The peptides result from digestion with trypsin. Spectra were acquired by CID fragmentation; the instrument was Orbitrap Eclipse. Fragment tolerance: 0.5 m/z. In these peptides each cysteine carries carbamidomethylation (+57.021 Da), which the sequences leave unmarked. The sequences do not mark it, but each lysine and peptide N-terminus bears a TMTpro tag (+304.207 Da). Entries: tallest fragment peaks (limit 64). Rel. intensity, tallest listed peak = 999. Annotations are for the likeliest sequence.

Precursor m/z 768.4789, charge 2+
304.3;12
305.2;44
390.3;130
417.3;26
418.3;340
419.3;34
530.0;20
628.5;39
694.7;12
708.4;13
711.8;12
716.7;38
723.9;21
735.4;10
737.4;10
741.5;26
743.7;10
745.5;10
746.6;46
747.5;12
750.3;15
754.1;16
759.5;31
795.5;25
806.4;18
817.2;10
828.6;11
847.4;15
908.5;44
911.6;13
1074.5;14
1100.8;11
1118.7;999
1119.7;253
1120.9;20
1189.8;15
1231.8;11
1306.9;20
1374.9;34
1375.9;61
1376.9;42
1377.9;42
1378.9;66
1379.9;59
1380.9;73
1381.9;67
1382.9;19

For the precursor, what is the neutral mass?
By the relation M = (m/z − 1.00728) × 2, M is 1534.943 Da.

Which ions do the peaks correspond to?
y7 = 795.5 | y8 = 908.5 | y10 = 1118.7 | b1 = 418.3 | b3 = 628.5 | b4 = 741.5 | b5 = 828.6 | b8 = 1189.8 | b6-H2O = 911.6 | a1 = 390.3 | parent-H2O^2+ = 759.5 | b1 isotope = 419.3 | y10 isotope = 1119.7

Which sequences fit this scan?
IPILSTFLTAR (very strong)

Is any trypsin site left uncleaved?
Count: 0.